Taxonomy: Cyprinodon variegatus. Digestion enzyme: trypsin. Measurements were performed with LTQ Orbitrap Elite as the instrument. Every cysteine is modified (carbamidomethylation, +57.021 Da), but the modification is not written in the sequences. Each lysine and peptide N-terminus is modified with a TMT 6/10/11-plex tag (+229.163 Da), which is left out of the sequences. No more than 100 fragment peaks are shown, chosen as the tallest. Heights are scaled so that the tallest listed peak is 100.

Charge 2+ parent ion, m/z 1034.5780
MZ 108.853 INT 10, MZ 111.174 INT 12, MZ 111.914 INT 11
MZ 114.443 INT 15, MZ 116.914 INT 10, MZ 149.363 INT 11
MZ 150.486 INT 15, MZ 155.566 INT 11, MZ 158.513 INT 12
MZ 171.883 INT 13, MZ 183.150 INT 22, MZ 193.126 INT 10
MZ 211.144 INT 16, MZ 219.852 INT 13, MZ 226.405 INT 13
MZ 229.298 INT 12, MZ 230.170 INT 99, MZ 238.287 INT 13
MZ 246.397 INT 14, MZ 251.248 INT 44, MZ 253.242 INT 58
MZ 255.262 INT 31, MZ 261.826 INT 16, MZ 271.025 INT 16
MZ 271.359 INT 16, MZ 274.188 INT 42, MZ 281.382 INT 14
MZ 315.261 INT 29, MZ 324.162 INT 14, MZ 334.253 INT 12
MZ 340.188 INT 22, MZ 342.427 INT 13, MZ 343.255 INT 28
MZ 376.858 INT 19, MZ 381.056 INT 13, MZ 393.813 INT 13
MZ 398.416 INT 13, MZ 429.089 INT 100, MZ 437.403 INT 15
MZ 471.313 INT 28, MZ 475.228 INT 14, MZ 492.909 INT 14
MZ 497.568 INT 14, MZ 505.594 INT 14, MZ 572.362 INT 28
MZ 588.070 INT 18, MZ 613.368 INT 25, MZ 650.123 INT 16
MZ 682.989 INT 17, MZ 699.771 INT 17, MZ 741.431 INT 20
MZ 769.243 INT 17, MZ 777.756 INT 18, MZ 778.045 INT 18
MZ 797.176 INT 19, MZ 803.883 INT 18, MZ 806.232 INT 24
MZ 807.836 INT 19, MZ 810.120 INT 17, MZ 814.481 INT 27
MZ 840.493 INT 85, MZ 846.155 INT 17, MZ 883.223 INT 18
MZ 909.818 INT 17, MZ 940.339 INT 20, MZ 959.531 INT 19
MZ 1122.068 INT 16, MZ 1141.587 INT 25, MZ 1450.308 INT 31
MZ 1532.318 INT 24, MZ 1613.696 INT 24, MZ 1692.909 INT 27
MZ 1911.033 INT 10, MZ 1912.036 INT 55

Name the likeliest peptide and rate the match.
LQTLELGEDGGIPLEVR 99%

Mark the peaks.
tag ion	230.170
y_2	274.188
a_1	315.261
b_1	343.255
b_2	471.313
b_3	572.362
y_5	613.368
b_5	814.481
y_8	840.493
y_11	1141.587